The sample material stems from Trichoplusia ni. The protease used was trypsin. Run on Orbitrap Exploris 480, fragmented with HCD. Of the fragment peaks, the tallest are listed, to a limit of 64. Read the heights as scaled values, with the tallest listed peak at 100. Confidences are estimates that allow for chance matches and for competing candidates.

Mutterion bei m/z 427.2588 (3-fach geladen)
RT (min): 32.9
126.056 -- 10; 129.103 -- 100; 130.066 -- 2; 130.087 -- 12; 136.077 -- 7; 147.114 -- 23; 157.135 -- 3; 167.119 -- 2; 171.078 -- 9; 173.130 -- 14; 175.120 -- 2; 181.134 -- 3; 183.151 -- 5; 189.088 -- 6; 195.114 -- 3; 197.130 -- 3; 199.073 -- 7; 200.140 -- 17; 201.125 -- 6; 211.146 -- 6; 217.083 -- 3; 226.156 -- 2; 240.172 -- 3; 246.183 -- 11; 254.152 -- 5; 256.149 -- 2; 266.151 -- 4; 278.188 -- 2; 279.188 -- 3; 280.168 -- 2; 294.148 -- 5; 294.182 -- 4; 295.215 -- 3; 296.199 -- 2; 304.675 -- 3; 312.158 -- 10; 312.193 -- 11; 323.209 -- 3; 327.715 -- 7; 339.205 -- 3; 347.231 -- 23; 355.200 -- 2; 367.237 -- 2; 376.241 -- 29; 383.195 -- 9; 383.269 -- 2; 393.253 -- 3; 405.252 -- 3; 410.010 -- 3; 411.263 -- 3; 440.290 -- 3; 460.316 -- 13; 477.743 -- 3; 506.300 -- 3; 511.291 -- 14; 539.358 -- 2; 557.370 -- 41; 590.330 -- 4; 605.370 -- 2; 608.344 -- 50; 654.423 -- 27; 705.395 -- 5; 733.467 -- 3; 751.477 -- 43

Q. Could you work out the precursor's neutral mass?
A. From (m/z − 1.00728) × 3 we get 1278.755 Da.

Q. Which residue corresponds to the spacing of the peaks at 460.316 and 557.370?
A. It works out to 97.054, which fits proline (P) (residue mass 97.053).

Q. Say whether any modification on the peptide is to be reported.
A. None to report.

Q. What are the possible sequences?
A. ESLAKPPPITVK
Reliability: 0.99

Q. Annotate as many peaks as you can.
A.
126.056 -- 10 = unassigned; 129.103 -- 100 = y1-H2O; 130.066 -- 2 = unassigned; 130.087 -- 12 = y1-NH3; 136.077 -- 7 = unassigned; 147.114 -- 23 = y1; 157.135 -- 3 = unassigned; 167.119 -- 2 = internal-PP-CO; 171.078 -- 9 = unassigned; 173.130 -- 14 = internal-SL-CO; 175.120 -- 2 = unassigned; 181.134 -- 3 = unassigned; 183.151 -- 5 = internal-PI-CO; 189.088 -- 6 = a2; 195.114 -- 3 = internal-PP; 197.130 -- 3 = unassigned; 199.073 -- 7 = b2-H2O; 200.140 -- 17 = internal-AK; 201.125 -- 6 = internal-SL; 211.146 -- 6 = internal-PI; 217.083 -- 3 = b2; 226.156 -- 2 = internal-KP; 240.172 -- 3 = unassigned; 246.183 -- 11 = y2; 254.152 -- 5 = unassigned; 256.149 -- 2 = b5-H2O 2+; 266.151 -- 4 = unassigned; 278.188 -- 2 = unassigned; 279.188 -- 3 = y5 2+; 280.168 -- 2 = unassigned; 294.148 -- 5 = unassigned; 294.182 -- 4 = internal-PIT-H2O; 295.215 -- 3 = unassigned; 296.199 -- 2 = unassigned; 304.675 -- 3 = b6-H2O 2+; 312.158 -- 10 = b3-H2O; 312.193 -- 11 = internal-PIT; 323.209 -- 3 = internal-KPP; 327.715 -- 7 = y6 2+; 339.205 -- 3 = unassigned; 347.231 -- 23 = y3; 355.200 -- 2 = unassigned; 367.237 -- 2 = y7-H2O 2+; 376.241 -- 29 = y7 2+; 383.195 -- 9 = b4-H2O; 383.269 -- 2 = unassigned; 393.253 -- 3 = unassigned; 405.252 -- 3 = internal-PPPI; 410.010 -- 3 = unassigned; 411.263 -- 3 = internal-PITV; 440.290 -- 3 = y8 2+; 460.316 -- 13 = y4; 477.743 -- 3 = unassigned; 506.300 -- 3 = internal-PPPIT; 511.291 -- 14 = b5-H2O; 539.358 -- 2 = y5-H2O; 557.370 -- 41 = y5; 590.330 -- 4 = unassigned; 605.370 -- 2 = internal-PPPITV; 608.344 -- 50 = b6-H2O; 654.423 -- 27 = y6; 705.395 -- 5 = b7-H2O; 733.467 -- 3 = y7-H2O; 751.477 -- 43 = y7

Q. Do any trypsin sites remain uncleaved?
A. Count: 0.

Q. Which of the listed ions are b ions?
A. b2.

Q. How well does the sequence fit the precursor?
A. Error -0.1 ppm vs. calculated m/z 427.2589.